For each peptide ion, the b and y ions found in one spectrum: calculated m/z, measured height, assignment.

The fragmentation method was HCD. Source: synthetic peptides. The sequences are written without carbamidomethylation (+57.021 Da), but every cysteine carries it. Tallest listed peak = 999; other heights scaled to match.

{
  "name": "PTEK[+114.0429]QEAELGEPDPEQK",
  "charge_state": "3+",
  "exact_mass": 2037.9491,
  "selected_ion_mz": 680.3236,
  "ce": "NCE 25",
  "m_z": [147.113, 199.108, 275.171, 328.150, 349.677, 357.177, 414.198, 449.717, 450.209, 501.267, 506.751, 514.238, 570.288, 570.780, 571.272, 599.291, 606.791, 616.294, 663.812, 698.347, 713.346, 769.852, 827.389, 842.389, 898.427, 899.411, 920.932, 971.455, 1012.495, 1027.469, 1140.553, 1141.537, 1197.575, 1212.574, 1326.617],
  "intensity": [20, 30, 40, 20, 10, 290, 50, 150, 30, 460, 70, 340, 40, 210, 100, 160, 10, 30, 200, 60, 999, 20, 90, 120, 110, 819, 10, 20, 180, 290, 50, 110, 30, 30, 70],
  "ann": ["y1+", "b2+", "y2+", "b3+", "b5++", "y6++", "b6++", "b7++", "y8++", "y4+", "y9++", "b8++", "b4+", "b9++", "y10++", "b10++", "y11++", "y5+", "b11++", "b5+", "y6+", "b13++", "b6+", "y7+", "b7+", "y8+", "y15++", "y16++", "y9+", "b8+", "b9+", "y10+", "b10+", "y11+", "b11+"]
}

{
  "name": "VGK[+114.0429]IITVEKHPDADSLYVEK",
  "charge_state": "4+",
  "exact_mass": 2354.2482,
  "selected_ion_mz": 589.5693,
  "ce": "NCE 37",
  "m_z": [147.113, 157.097, 276.155, 375.224, 399.235, 512.319, 538.287, 568.777, 625.403, 637.307, 738.403, 765.875, 815.410, 853.430, 865.933, 922.475, 924.467, 1039.494, 1136.547, 1273.606],
  "intensity": [989, 180, 769, 589, 649, 729, 659, 260, 200, 290, 350, 290, 270, 330, 420, 230, 210, 260, 999, 210],
  "ann": ["y1+", "b2+", "y2+", "y3+", "b3+", "b4+", "y4+", "y10++", "b5+", "y11++", "y6+", "y13++", "y14++", "y7+", "y15++", "y16++", "y8+", "y9+", "y10+", "y11+"]
}

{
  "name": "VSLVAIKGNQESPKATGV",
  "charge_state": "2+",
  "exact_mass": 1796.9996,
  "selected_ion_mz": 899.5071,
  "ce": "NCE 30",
  "m_z": [175.108, 187.108, 276.155, 300.192, 347.193, 399.260, 470.297, 475.287, 572.340, 583.381, 608.320, 613.841, 659.372, 664.862, 700.381, 711.476, 726.414, 749.915, 761.933, 768.498, 788.415, 806.457, 812.457, 840.968, 849.973, 882.541, 916.473, 1010.599, 1030.516, 1087.538, 1139.642, 1215.633, 1226.674, 1328.717, 1399.754, 1451.822, 1498.822],
  "intensity": [70, 186, 58, 674, 58, 407, 755, 116, 999, 267, 163, 35, 360, 116, 197, 46, 58, 163, 465, 105, 105, 128, 209, 70, 221, 116, 58, 81, 93, 732, 139, 581, 360, 267, 302, 35, 46],
  "ann": ["y2+", "b2+", "y3+", "b3+", "y4+", "b4+", "b5+", "y5+", "y6+", "b6+", "y12++", "b12++", "y7+", "y13++", "y14++", "b7+", "b14++", "y15++", "b15++", "b8+", "y8+", "y16++", "b16++", "b17++", "y17++", "b9+", "y9+", "b10+", "y10+", "y11+", "b11+", "y12+", "b12+", "y13+", "y14+", "b14+", "y15+"]
}

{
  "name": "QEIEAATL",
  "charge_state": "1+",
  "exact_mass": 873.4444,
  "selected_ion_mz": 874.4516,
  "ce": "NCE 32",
  "m_z": [233.150, 258.108, 304.187, 371.193, 375.224, 500.235, 504.266, 571.272, 617.350, 642.309, 743.357],
  "intensity": [130, 999, 30, 559, 10, 310, 20, 250, 20, 110, 50],
  "ann": ["y2+", "b2+", "y3+", "b3+", "y4+", "b4+", "y5+", "b5+", "y6+", "b6+", "b7+"]
}

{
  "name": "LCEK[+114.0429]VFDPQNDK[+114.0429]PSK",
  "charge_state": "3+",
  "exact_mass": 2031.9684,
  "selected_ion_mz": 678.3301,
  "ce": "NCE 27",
  "m_z": [147.113, 274.122, 331.198, 503.737, 514.262, 571.775, 573.336, 645.302, 688.362, 694.844, 744.371, 802.405, 815.913, 851.896, 880.434, 891.439, 930.464, 960.449, 1006.466, 1027.517, 1142.544, 1289.612],
  "intensity": [90, 250, 200, 50, 999, 70, 150, 80, 110, 60, 220, 290, 90, 70, 260, 110, 90, 180, 300, 350, 110, 70],
  "ann": ["y1+", "b2+", "y3+", "b7++", "y8++", "y9++", "y4+", "b4+", "y5+", "y11++", "b5+", "y6+", "y12++", "b12++", "y13++", "b6+", "y7+", "y14++", "b7+", "y8+", "y9+", "y10+"]
}

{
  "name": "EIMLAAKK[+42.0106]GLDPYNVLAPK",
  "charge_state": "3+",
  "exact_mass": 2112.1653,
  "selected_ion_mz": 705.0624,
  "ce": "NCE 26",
  "m_z": [147.113, 243.134, 244.166, 315.203, 374.174, 428.287, 451.261, 487.258, 492.781, 508.774, 527.355, 558.296, 629.333, 641.398, 678.880, 742.927, 778.446, 804.461, 813.964, 843.450, 870.506, 901.514, 927.533, 936.027, 984.555, 1016.541, 1097.639, 1129.625, 1186.647, 1212.666, 1356.752],
  "intensity": [40, 599, 569, 240, 280, 110, 649, 60, 10, 150, 60, 50, 40, 150, 40, 240, 559, 130, 999, 50, 609, 989, 50, 809, 60, 300, 30, 50, 210, 110, 120],
  "ann": ["y1+", "b2+", "y2+", "y3+", "b3+", "y4+", "y8++", "b4+", "b9++", "y9++", "y5+", "b5+", "b6+", "y6+", "y12++", "y13++", "y14++", "y7+", "y15++", "b15++", "y16++", "y8+", "b8+", "y17++", "b9+", "y9+", "b10+", "y10+", "y11+", "b11+", "y12+"]
}

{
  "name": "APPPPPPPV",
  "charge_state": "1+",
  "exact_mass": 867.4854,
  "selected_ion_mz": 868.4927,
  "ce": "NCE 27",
  "m_z": [266.150, 312.192, 363.203, 409.245, 460.255, 506.297, 557.308, 603.350, 700.403, 797.456],
  "intensity": [10, 140, 30, 140, 30, 829, 20, 220, 999, 60],
  "ann": ["b3+", "y3+", "b4+", "y4+", "b5+", "y5+", "b6+", "y6+", "y7+", "y8+"]
}

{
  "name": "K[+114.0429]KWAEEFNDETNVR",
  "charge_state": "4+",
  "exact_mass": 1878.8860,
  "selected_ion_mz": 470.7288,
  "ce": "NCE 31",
  "m_z": [175.119, 186.124, 245.143, 274.187, 314.682, 371.240, 379.203, 388.230, 443.725, 489.278, 517.259, 557.319, 574.280, 618.321, 628.357, 631.794, 733.348, 757.399, 847.390, 886.442],
  "intensity": [310, 50, 30, 230, 20, 70, 50, 490, 110, 999, 60, 50, 30, 170, 80, 50, 100, 100, 20, 170],
  "ann": ["y1+", "b2++", "y4++", "y2+", "b4++", "b2+", "b5++", "y3+", "b6++", "y4+", "b7++", "b3+", "b8++", "y5+", "b4+", "b9++", "y6+", "b5+", "y7+", "b6+"]
}

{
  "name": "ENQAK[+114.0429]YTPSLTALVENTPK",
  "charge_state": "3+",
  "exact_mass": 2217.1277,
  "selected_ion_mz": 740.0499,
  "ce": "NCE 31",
  "m_z": [147.113, 244.093, 244.166, 343.167, 345.213, 372.151, 400.729, 436.248, 443.188, 459.256, 486.772, 567.265, 588.299, 623.807, 635.356, 674.331, 685.326, 685.880, 687.367, 709.849, 766.391, 800.451, 848.390, 871.488, 888.481, 923.999, 949.437, 972.536, 1085.620, 1133.522, 1172.652, 1246.606, 1269.705, 1370.753],
  "intensity": [90, 110, 340, 30, 90, 110, 20, 30, 100, 170, 20, 40, 519, 20, 220, 50, 90, 50, 999, 20, 20, 829, 70, 619, 40, 30, 190, 619, 110, 50, 100, 30, 230, 30],
  "ann": ["y1+", "b2+", "y2+", "b5++", "y3+", "b3+", "y7++", "y8++", "b4+", "y4+", "y9++", "b9++", "y5+", "b10++", "y12++", "b11++", "b5+", "y13++", "y6+", "b12++", "b13++", "y7+", "b6+", "y8+", "y15++", "y16++", "b7+", "y9+", "y10+", "b9+", "y11+", "b10+", "y12+", "y13+"]
}

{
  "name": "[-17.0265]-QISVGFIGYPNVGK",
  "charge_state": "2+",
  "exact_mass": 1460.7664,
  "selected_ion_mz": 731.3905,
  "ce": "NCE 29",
  "m_z": [147.113, 204.134, 225.123, 303.203, 312.155, 411.224, 417.246, 424.237, 468.245, 514.298, 615.314, 677.362, 728.398, 734.383, 785.419, 847.467, 948.483, 994.536, 1051.557, 1150.625, 1258.647],
  "intensity": [50, 240, 80, 80, 120, 310, 40, 30, 999, 889, 300, 170, 80, 919, 90, 579, 80, 170, 529, 10, 20],
  "ann": ["y1+", "y2+", "b2+", "y3+", "b3+", "b4+", "y4+", "y8++", "b5+", "y5+", "b6+", "y6+", "b7+", "y7+", "b8+", "y8+", "b9+", "y9+", "y10+", "y11+", "b12+"]
}

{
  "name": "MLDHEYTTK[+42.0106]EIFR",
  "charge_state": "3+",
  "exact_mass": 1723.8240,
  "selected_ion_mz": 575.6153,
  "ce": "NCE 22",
  "m_z": [175.119, 218.139, 245.132, 282.661, 322.187, 367.713, 395.165, 418.237, 435.271, 445.689, 468.761, 496.213, 497.218, 564.314, 581.266, 626.260, 645.787, 683.344, 702.329, 734.420, 740.857, 789.324, 797.399, 835.467, 890.371, 936.515, 991.419, 1161.525, 1290.567],
  "intensity": [90, 10, 60, 20, 250, 350, 30, 330, 390, 110, 110, 30, 10, 999, 120, 60, 220, 30, 60, 539, 230, 160, 320, 290, 230, 60, 140, 40, 50],
  "ann": ["y1+", "y3++", "b2+", "y4++", "y2+", "y5++", "b6++", "y6++", "y3+", "b7++", "y7++", "b8++", "b4+", "y4+", "b9++", "b5+", "b10++", "y10++", "b11++", "y5+", "y11++", "b6+", "y12++", "y6+", "b7+", "y7+", "b8+", "b9+", "b10+"]
}